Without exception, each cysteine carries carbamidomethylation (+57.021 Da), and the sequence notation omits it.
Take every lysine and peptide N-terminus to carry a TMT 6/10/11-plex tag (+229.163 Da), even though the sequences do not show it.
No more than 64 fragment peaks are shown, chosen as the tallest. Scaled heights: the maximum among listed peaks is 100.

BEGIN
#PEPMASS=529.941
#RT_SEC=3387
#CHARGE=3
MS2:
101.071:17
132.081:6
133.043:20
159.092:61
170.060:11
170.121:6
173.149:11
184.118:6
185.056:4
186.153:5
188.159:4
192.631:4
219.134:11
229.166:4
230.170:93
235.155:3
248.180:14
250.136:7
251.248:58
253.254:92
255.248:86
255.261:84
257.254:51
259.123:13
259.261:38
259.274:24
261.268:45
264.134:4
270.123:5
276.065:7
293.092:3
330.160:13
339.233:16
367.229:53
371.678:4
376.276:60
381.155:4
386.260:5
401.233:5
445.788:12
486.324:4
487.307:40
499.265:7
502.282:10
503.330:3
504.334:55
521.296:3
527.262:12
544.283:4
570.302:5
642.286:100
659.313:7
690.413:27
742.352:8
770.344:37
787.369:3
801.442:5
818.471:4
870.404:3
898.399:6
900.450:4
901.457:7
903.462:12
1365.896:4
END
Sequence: HCDQQWQK (very strong, 99%)
Mods: only the fixed ones; Calculated mass: 1586.8029 Da; Share of listed intensity explained: 47%; Cleavages seen: 7 of 7; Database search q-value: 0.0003; Organism: Mytilus galloprovincialis
Fragment matches: 376.276 = y1+ | 504.334 = y2+ | 690.413 = y3+ | 818.471 = y4+ | 367.229 = b1+ | 184.118 = b1++ | 527.262 = b2+ | 264.134 = b2++ | 642.286 = b3+ | 770.344 = b4+ | 898.399 = b5+ | 486.324 = y2-H2O+ | 487.307 = y2-NH3+ | 801.442 = y4-NH3+ | 339.233 = a1+ | 499.265 = a2+ | 742.352 = a4+ | 870.404 = a5+ | 101.071 = immonium Q | 133.043 = immonium C(cam) | 159.092 = immonium W | 230.170 = tag ion

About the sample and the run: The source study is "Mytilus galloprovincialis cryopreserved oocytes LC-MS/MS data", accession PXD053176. The specimen is from Mytilus galloprovincialis. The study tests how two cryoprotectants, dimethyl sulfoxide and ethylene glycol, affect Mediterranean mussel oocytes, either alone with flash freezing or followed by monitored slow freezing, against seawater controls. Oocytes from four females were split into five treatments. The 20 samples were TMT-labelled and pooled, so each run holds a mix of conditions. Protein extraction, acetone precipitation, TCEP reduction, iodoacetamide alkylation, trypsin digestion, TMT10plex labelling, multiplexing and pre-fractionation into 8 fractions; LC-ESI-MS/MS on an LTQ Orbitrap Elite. Recorded for this sample: material: oocytes; multiplexed conditions: seawater control, DMSO 1.5 M, ethylene glycol 1.5 M, each cryoprotectant with flash freezing or monitored slow freezing; fraction: 4. The digest was prepared with trypsin. Mass spectrometer: LTQ Orbitrap Elite.